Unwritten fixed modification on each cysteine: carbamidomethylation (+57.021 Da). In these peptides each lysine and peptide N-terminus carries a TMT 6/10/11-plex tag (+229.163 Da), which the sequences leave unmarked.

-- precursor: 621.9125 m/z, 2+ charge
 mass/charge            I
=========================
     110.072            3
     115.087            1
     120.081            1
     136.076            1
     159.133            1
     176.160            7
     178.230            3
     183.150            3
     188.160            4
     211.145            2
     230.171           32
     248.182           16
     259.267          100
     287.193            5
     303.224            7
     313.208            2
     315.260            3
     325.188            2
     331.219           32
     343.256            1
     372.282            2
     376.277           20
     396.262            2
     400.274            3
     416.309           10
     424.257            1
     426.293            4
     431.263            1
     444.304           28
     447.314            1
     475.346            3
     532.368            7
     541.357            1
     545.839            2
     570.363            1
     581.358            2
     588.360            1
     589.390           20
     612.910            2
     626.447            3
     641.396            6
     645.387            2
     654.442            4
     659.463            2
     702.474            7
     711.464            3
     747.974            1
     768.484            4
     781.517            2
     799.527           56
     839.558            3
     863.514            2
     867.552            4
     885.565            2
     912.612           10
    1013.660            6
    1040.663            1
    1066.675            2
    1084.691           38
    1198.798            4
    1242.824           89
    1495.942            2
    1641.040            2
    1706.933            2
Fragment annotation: y1 (376.277); y2 (475.346); y3 (532.368); y4 (589.390); y5 (702.474); y6 (799.527); y7 (912.612); b1 (331.219); b2 (444.304); b3 (541.357); b4 (654.442); b5 (711.464); b6 (768.484); b7 (867.552); b2-H2O (426.293); a1 (303.224); a2 (416.309); a4 (626.447); a7 (839.558); parent-H2O 2+ (612.910); parent (1242.824); PLGG internal (325.188); PLGGV internal (424.257); cleaved tag (230.171)
Candidates, best first:
1) TLPLGGVK (99%)
Elemental formula: C52[13C]8H105N11[15N]2O14; Monoisotopic mass: 1241.8113 Da; Precursor error: -0.7 ppm; Cleavages seen: 7 of 7; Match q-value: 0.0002; Protein: Spore germination protein KA (gerKA, P49939); Position in protein: 113-120; Observed mass: 1241.810 Da

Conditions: The biological source of the sample is Bacillus subtilis PY79. Conditions of this sample: strain: PY79; material: mature spores; extract: high pH reversed-phase peptide fraction; fraction: 7. Proteolysis: trypsin. The peptides were measured on Orbitrap Fusion.